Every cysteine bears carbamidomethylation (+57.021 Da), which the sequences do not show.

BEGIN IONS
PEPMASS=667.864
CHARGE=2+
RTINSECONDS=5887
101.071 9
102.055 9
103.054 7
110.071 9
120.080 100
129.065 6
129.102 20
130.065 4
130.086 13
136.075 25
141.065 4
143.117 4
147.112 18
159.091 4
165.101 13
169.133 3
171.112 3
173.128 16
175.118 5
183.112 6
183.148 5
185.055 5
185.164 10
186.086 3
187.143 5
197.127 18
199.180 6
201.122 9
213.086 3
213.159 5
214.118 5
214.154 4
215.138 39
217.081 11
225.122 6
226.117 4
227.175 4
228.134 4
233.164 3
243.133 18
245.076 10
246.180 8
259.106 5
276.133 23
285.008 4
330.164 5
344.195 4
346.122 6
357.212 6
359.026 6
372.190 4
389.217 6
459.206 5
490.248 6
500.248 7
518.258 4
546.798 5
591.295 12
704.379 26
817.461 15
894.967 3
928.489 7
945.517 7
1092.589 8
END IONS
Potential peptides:
- ELFQILTN(deam)EVK - 0.99
Modified residues: deamidation on N8
Elemental formula: C61H99N13O20
Theoretical neutral mass: 1333.7129 Da
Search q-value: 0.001
Protein: BMA-NCS-2, isoform a (bma-ncs-2, A0A0K0J9L6)
Position in protein: 179-189
Measured neutral mass: 1333.713 Da
Peak annotations: imm Q at 101.071 | a1 at 102.055 | imm F at 120.080 | y1-18 at 129.102 | y1-17 at 130.086 | y1 at 147.112 | int. IL-28 at 199.180 | a2 at 215.138 | int. TN(deam) at 217.081 | b2-18 at 225.122 | int. IL at 227.175 | b2 at 243.133 | int. N(deam)E at 245.076 | y2 at 246.180 | int. FQ at 276.133 | int. LTN(deam) at 330.164 | int. TN(deam)E at 346.122 | y3-18 at 357.212 | b3-18 at 372.190 | int. LFQ at 389.217 | int. LTN(deam)E at 459.206 | y4 at 490.248 | b4-18 at 500.248 | b4 at 518.258 | y9(2+) at 546.798 | y5 at 591.295 | y6 at 704.379 | y7 at 817.461 | y8-17 at 928.489 | y8 at 945.517 | y9 at 1092.589

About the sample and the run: The sample analysed here came from Brugia malayi. Experimental condition: material: microfilariae; time: microfilariae; treatment: PNGase F deglycosylation in 18O water; extract: total tryptic peptides (no enrichment). Proteins were subjected to digestion with trypsin. Which instrument and fragmentation? Q Exactive and HCD.